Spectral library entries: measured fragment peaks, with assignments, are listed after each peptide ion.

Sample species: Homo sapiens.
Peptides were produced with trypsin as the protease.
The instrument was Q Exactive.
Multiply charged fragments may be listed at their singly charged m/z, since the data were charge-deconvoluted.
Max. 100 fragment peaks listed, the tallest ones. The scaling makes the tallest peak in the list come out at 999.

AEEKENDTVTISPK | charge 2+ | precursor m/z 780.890
• 102.055 : 65 <E immonium>
• 110.071 : 108
• 118.622 : 35
• 126.056 : 35
• 129.103 : 950 <y1-H2O+>
• 130.086 : 149 <y1-NH3+>
• 136.076 : 75
• 138.055 : 128
• 147.076 : 38
• 147.113 : 295 <y1+>
• 155.081 : 61
• 168.066 : 44
• 173.092 : 178 <a2+>
• 175.120 : 261
• 201.087 : 275 <b2+>
• 204.087 : 36
• 226.155 : 170 <y2-H2O+>
• 240.135 : 360
• 241.083 : 35
• 244.166 : 706 <y2+>
• 258.146 : 55
• 267.108 : 59
• 269.244 : 59
• 301.188 : 40
• 313.188 : 38 <y3-H2O+>
• 330.129 : 100 <b3+>
• 331.197 : 725 <y3+>
• 338.181 : 75
• 387.183 : 43
• 433.169 : 39
• 444.281 : 50 <y4+>
• 485.730 : 87
• 508.890 : 43
• 520.133 : 39
• 536.565 : 56
• 536.635 : 52
• 539.108 : 84
• 545.331 : 112 <y5+>
• 559.290 : 80
• 559.825 : 47
• 567.323 : 53
• 589.372 : 611
• 597.860 : 150
• 611.342 : 188
• 615.379 : 104
• 624.127 : 124
• 652.868 : 140
• 653.694 : 136
• 657.319 : 134
• 664.647 : 226
• 668.798 : 144
• 683.724 : 235
• 696.997 : 293
• 700.661 : 311
• 701.174 : 233
• 708.493 : 301
• 716.344 : 168
• 730.430 : 245
• 735.044 : 166
• 749.473 : 115
• 763.361 : 115
• 766.938 : 97
• 770.681 : 164
• 860.471 : 106 <y8+>
• 899.292 : 88
• 974.512 : 133 <y9+>
• 1085.538 : 102 <y10-H2O+>
• 1086.525 : 50 <y10-NH3+>
• 1103.569 : 233 <y10+>
• 1104.557 : 101
• 1231.608 : 50
• 1560.783 : 999 <precursor+>
Estimated probability: 99%

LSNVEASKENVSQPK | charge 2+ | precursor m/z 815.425
• 101.071 : 62 <Q immonium>
• 119.082 : 559
• 120.081 : 25
• 129.066 : 40
• 129.102 : 162 <y1-H2O+>
• 130.087 : 44 <y1-NH3+>
• 141.102 : 43
• 147.076 : 16
• 147.113 : 71 <y1+>
• 157.061 : 30
• 159.077 : 26
• 169.061 : 17
• 169.098 : 56
• 171.077 : 14
• 175.072 : 14
• 175.119 : 61
• 178.050 : 39
• 183.077 : 16
• 186.088 : 27
• 186.124 : 104
• 187.108 : 17
• 195.077 : 256
• 200.103 : 38
• 201.124 : 16 <b2+>
• 202.083 : 30
• 202.119 : 36
• 204.135 : 238
• 207.113 : 20
• 212.103 : 79
• 213.087 : 31
• 214.121 : 21
• 216.098 : 17
• 226.084 : 15
• 226.119 : 41
• 226.155 : 38 <y2-H2O+>
• 228.099 : 21
• 230.114 : 785
• 240.098 : 17
• 244.094 : 28
• 244.130 : 34
• 244.166 : 171 <y2+>
• 270.111 : 38
• 275.172 : 133
• 276.135 : 35
• 283.141 : 34 <int(SNV-H2O)>
• 284.120 : 41
• 285.157 : 37
• 297.123 : 34
• 297.156 : 33 <b3-H2O+>
• 301.151 : 328 <int(SNV)>
• 315.166 : 56 <b3+>
• 339.131 : 22
• 343.161 : 33 <int(NVE)>
• 353.144 : 33
• 354.213 : 104 <y3-H2O+>
• 370.172 : 41
• 372.225 : 999 <y3+>
• 386.240 : 29
• 388.183 : 41
• 391.160 : 33
• 400.144 : 22
• 412.178 : 23
• 418.158 : 18
• 423.169 : 15
• 440.182 : 17
• 457.202 : 19
• 459.259 : 30 <y4+>
• 479.198 : 25
• 482.273 : 18
• 483.260 : 90
• 501.286 : 14
• 529.198 : 27
• 541.322 : 14
• 548.221 : 15
• 565.227 : 20
• 587.322 : 21
• 588.321 : 35
• 672.369 : 24 <y6+>
• 674.357 : 39
• 675.353 : 90
• 773.373 : 18
• 789.373 : 39
• 790.378 : 121
• 801.412 : 30 <y7+>
• 900.419 : 20
• 901.412 : 89
• 918.436 : 20
• 919.446 : 25
• 920.437 : 15
• 929.506 : 19 <y8+>
• 1016.540 : 59 <y9+>
• 1065.502 : 100
• 1087.575 : 60 <y10+>
• 1153.540 : 93
• 1198.600 : 25 <y11-H2O+>
• 1216.620 : 70 <y11+>
• 1240.570 : 83
• 1327.603 : 96
• 1398.643 : 82
• 1516.766 : 20 <y14+>
Estimated probability: 99%

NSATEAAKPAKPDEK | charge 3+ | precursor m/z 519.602
• 101.072 : 20
• 102.055 : 75 <E immonium>
• 106.050 : 41
• 110.060 : 20
• 110.072 : 35
• 113.071 : 23
• 115.051 : 85
• 117.066 : 54
• 126.055 : 20
• 129.066 : 111
• 129.102 : 891 <y1-H2O+>
• 130.086 : 60 <y1-NH3+>
• 131.082 : 64
• 136.076 : 37
• 141.066 : 34
• 145.061 : 61
• 145.097 : 26
• 147.077 : 23
• 147.113 : 121 <y1+>
• 149.045 : 110
• 155.082 : 51
• 156.077 : 30
• 157.061 : 214
• 159.076 : 51
• 167.056 : 270
• 169.061 : 23
• 169.098 : 19
• 173.092 : 56
• 174.088 : 236 <a2+>
• 175.072 : 52
• 175.119 : 36
• 184.072 : 46 <b2-H2O+>
• 185.056 : 46 <b2-NH3+>
• 185.093 : 19
• 187.072 : 22
• 195.113 : 22
• 196.073 : 28
• 200.140 : 100
• 201.087 : 21
• 202.083 : 269 <b2+>
• 203.103 : 52
• 209.056 : 38
• 213.086 : 62
• 214.082 : 52
• 221.084 : 24
• 222.125 : 23
• 223.064 : 34
• 227.116 : 19
• 228.098 : 36
• 231.098 : 92
• 238.083 : 22
• 239.095 : 77
• 240.134 : 62
• 242.114 : 26
• 258.145 : 320 <y2-H2O+>
• 273.119 : 51 <b3+>
• 276.156 : 305 <y2+>
• 281.050 : 105
• 284.125 : 61 <int(ATE-H2O)>
• 289.115 : 29
• 297.192 : 108 <int(AKP)>
• 299.062 : 999
• 302.135 : 129 <int(ATE)>
• 341.219 : 23
• 342.129 : 38 <int(PDE)>
• 344.976 : 194
• 345.179 : 20
• 355.159 : 55
• 359.027 : 106
• 371.155 : 25
• 373.172 : 87 <y3-H2O+>
• 383.708 : 19 <y7-H2O++>
• 415.036 : 122
• 426.198 : 31
• 438.271 : 55
• 451.145 : 25
• 463.225 : 36
• 470.227 : 32 <y4-H2O+>
• 488.236 : 291 <y4+>
• 509.273 : 83 <int(PAKPD)>
• 598.320 : 22 <y5-H2O+>
• 600.284 : 79
• 616.331 : 40 <y5+>
• 638.311 : 63 <int(PAKPDE)>
• 656.322 : 22
• 726.863 : 35
• 766.417 : 48 <y7-H2O+>
• 767.408 : 27
• 784.420 : 666 <y7+>
• 835.371 : 50
• 908.479 : 27
• 912.517 : 66 <y8+>
• 983.545 : 51 <y9+>
• 1054.591 : 124 <y10+>
• 1165.626 : 36 <y11-H2O+>
• 1183.626 : 72 <y11+>
• 1284.682 : 154 <y12+>
• 1339.522 : 26
• 1355.719 : 111 <y13+>
• 1442.743 : 57 <y14+>
Estimated probability: 99%